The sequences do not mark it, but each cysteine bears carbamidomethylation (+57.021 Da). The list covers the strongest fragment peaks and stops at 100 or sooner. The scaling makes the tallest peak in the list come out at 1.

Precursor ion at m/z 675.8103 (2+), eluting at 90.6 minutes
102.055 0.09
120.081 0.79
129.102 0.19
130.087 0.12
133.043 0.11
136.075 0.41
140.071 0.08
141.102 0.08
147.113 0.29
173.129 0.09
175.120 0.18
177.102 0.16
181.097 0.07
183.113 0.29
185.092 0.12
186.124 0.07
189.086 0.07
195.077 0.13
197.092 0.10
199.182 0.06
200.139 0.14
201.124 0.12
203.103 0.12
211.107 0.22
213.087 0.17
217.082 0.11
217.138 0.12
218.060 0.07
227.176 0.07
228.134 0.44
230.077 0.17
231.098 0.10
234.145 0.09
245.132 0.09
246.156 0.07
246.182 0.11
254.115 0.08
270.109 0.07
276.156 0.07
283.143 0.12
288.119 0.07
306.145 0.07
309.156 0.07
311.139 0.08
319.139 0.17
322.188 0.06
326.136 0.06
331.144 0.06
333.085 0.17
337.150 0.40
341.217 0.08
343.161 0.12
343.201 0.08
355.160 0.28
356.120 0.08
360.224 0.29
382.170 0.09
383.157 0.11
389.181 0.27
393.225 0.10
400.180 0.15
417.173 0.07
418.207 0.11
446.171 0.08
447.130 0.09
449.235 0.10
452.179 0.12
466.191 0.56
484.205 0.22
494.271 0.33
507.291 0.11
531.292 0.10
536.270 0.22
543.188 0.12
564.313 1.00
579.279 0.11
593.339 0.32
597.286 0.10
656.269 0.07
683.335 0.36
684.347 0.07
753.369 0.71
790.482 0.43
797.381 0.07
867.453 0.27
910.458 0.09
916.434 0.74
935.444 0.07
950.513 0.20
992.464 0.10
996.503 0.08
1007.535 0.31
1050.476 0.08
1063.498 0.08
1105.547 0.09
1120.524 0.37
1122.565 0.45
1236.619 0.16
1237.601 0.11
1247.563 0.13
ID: ETGFYCVTAFR (confidence 99%)
PTMs: only the fixed ones
Chemical formula: C61H87N15O18S
Error: -1.0 ppm
Share of listed intensity explained: 28%
Bond coverage: 9 of 10
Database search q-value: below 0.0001
Observed mass: 1349.606 Da
Stretches of unproven order: E1-T2
Annotated peaks:
m/z 102.055: a1
m/z 120.081: immonium F
m/z 133.043: immonium C(cam)
m/z 136.075: immonium Y
m/z 175.120: y1
m/z 203.103: a2
m/z 213.087: b2-18
m/z 231.098: b2
m/z 270.109: b3-18
m/z 288.119: b3
m/z 306.145: internal TGF
m/z 322.188: y2
m/z 393.225: y3
m/z 417.173: b4-18
m/z 494.271: y4
m/z 593.339: y5
m/z 753.369: y6
m/z 916.434: y7
m/z 1063.498: y8
m/z 1120.524: y9
Likely interfering peptide: LNDGCIIGFNVK, 2+, precursor 675.35. Ions: y1 147.113, b2 228.134, y2 246.182, b3 343.161, y3 360.224, b4 400.180, y4 507.291, y5 564.313, y7 790.482, y8 950.513, y9 1007.535, y10 1122.565

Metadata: The peptides result from digestion with trypsin. Peptide fragmentation: HCD.